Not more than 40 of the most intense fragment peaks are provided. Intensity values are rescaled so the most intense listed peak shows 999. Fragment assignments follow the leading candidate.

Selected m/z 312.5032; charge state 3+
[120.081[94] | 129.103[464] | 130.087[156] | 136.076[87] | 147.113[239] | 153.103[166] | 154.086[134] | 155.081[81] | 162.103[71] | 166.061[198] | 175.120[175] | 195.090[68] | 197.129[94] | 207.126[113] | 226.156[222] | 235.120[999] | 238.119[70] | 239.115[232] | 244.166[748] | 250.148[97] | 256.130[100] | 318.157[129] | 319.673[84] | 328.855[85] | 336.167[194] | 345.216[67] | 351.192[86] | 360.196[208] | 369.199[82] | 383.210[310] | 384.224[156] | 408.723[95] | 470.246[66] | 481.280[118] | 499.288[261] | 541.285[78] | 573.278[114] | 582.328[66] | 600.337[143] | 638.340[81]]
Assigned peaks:
ion	m/z
y1	147.11
y2	244.17
y3	345.22
y5	499.29
y5^2	250.15
y6	600.34
y7^2	369.20
b3	336.17
y1-18	129.10
y1-17	130.09
y2-18	226.16
y4-18	384.22
y5-18	481.28
y6-18	582.33
y7-18^2	360.20
y8-18^2	408.72
b3-18	318.16
b6-18	573.28
int PG	155.08
int PH-28	207.13
int PH	235.12
int TPG-18	238.12
int HT	239.12
int TPG	256.13
Call: TPHTPGTPK - 99%
PTMs: none | Theoretical neutral mass: 934.4872 Da | Precursor mass error: +0.6 ppm | Explained intensity: 73% | Cleavages seen: 6 of 8 | From protein: Microtubule-associated protein 2 (MAP2, P11137) | Species: Homo sapiens | Observed mass: 934.488 Da

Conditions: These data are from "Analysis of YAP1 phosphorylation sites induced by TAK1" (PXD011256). The sample was obtained from Homo sapiens. Conditions of this sample: strain: HEK293T; material: cells; genotype: Flag-YAP with HA-TAK1 overexpression; extract: anti-Flag immunoprecipitate (YAP). The protease here was trypsin. Tandem mass spectra were obtained on LTQ Orbitrap Elite by means of HCD fragmentation.